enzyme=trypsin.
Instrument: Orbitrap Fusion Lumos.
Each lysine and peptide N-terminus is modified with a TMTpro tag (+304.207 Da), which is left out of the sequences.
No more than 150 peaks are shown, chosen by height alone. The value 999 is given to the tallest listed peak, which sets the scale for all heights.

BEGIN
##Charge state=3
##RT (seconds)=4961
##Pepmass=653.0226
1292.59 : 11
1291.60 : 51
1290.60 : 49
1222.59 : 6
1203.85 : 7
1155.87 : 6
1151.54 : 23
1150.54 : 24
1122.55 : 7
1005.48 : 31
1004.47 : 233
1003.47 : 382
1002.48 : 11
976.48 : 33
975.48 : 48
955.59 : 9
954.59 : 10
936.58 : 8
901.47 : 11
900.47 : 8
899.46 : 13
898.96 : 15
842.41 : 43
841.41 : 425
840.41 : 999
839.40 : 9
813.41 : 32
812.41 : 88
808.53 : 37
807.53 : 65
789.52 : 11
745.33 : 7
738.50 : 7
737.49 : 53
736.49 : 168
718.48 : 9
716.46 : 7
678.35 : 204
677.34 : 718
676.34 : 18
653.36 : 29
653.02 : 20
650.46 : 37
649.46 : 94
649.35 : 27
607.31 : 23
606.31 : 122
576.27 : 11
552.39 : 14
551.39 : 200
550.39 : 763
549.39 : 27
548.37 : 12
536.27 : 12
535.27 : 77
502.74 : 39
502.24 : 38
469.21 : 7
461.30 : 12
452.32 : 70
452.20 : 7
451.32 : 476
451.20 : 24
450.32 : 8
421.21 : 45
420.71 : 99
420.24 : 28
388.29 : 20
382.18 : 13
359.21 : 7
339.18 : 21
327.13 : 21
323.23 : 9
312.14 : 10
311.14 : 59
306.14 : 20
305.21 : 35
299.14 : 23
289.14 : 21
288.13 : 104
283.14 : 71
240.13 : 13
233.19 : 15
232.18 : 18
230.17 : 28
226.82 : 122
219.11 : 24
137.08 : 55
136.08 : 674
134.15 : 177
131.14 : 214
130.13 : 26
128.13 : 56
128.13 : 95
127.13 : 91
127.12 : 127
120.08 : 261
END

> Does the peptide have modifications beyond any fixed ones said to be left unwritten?
No.

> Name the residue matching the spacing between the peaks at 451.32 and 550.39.
gap=99.07; residue=valine (V); residue mass=99.07

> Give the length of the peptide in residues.
12 residues long.

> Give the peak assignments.
451.32 y1 +K | 550.39 y2 +V | 649.46 y3 +V | 736.49 y4 +S | 807.53 y5 +A | 954.59 y6 +F | 420.24 b1 +D | 535.27 b2 +D | 606.31 b3 +A | 677.34 b4 +A | 840.41 b5 +Y | 1003.47 b6 +Y | 1150.54 b7 +F | 718.48 y4-H2O | 789.52 y5-H2O | 936.58 y6-H2O | 1290.60 b9-H2O | 649.35 a4 | 812.41 a5 | 975.48 a6 | 653.02 prec^3 | 219.11 internal FA | 283.14 internal YF-CO | 299.14 internal YY-CO | 306.14 internal AAY | 311.14 internal YF | 327.13 internal YY | 382.18 internal YFA | 469.21 internal AAYY | 120.08 imm F | 136.08 imm Y | 305.21 whole tag | 127.12 reporter | 127.13 reporter | 128.13 reporter | 128.13 reporter | 130.13 reporter | 131.14 reporter | 134.15 reporter | 137.08 imm Y iso1 | 312.14 internal YF iso1 | 452.32 y1 iso1 | 536.27 b2 iso1 | 551.39 y2 iso1 | 552.39 y2 iso2 | 607.31 b3 iso1 | 650.46 y3 iso1 | 653.36 prec^3 iso1 | 678.35 b4 iso1 | 737.49 y4 iso1 | 738.50 y4 iso2 | 808.53 y5 iso1 | 813.41 a5 iso1 | 841.41 b5 iso1 | 842.41 b5 iso2 | 955.59 y6 iso1 | 976.48 a6 iso1 | 1004.47 b6 iso1 | 1005.48 b6 iso2 | 1151.54 b7 iso1 | 1291.60 b9-H2O iso1 | 1292.59 b9-H2O iso2

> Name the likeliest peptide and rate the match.
DDAAYYFASVVK
Conf.: confident
Not ruled out: nothing close

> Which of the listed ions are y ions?
y1, y2, y3, y4, y5 and y6.

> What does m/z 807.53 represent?
Peak at m/z 807.53, assigned y5: the last 5 residues (ASVVK), charge 1+.